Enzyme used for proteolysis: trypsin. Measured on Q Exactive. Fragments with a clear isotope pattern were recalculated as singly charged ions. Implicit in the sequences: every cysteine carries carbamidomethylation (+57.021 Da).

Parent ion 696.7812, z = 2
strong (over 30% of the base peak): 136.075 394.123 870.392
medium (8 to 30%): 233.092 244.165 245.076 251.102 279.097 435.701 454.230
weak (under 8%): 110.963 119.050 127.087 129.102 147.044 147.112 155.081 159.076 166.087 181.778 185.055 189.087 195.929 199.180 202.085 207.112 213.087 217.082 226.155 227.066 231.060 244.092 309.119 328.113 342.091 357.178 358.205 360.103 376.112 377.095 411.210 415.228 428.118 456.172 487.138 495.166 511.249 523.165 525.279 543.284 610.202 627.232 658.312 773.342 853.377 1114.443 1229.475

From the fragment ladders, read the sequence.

At charge 2+, a precursor m/z of 696.7812 gives a neutral mass of 1391.548 Da.

y fragments, read from the C-terminus, starting with one water and one proton (19.018):
y1 147.112: +128.094 = K
y2 244.165: +97.053 = P
y3 358.205: +114.040 = N
y4 415.228: +57.023 = G
y5 543.284: +128.056 = Q
y6 658.312: +115.028 = D
y7 773.342: +115.030 = D
y8 870.392: +97.050 = P
y? 1229.475: +359.083 = an unassigned stretch
Interval from the last y ion to the full peptide (MH+): 163.08 = Y

From the N-terminus, the b series, with one proton (1.007) as its origin:
b2 279.097: +278.090 = a gap, perhaps D + Y, or F + M, or M + M(+15.99)
b3 394.123: +115.026 = D
b4 523.165: +129.042 = E

Between the cleavages of b 279.097 and y 1229.475, by the precursor mass: 115.01 = D

Result: YDDEPDDQGNPK, 1391.548 Da (calculated).

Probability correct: 99%
Annotated peaks: 136.08 is Y immonium | 870.39 is y8 | 394.12 is b3 | 279.10 is b2 | 244.17 is y2 | 251.10 is a2 | 435.70 is y8++ | 245.08 is internal DE | 658.31 is y6 | 231.06 is internal DD | 627.23 is internal PDDQGN | 543.28 is y5 | 495.17 is a4 | 129.10 is y1-H2O | 415.23 is y4 | 226.16 is y2-H2O | 328.11 is internal PDD | 217.08 is internal DE-CO | 773.34 is y7 | 147.11 is y1 | 213.09 is internal PD | 456.17 is internal PDDQ | 523.17 is b4 | 360.10 is internal DDE | 342.09 is internal DDE-H2O | 227.07 is internal DE-H2O | 358.21 is y3 | 244.09 is internal DQ | 1229.48 is y11 | 376.11 is b3-H2O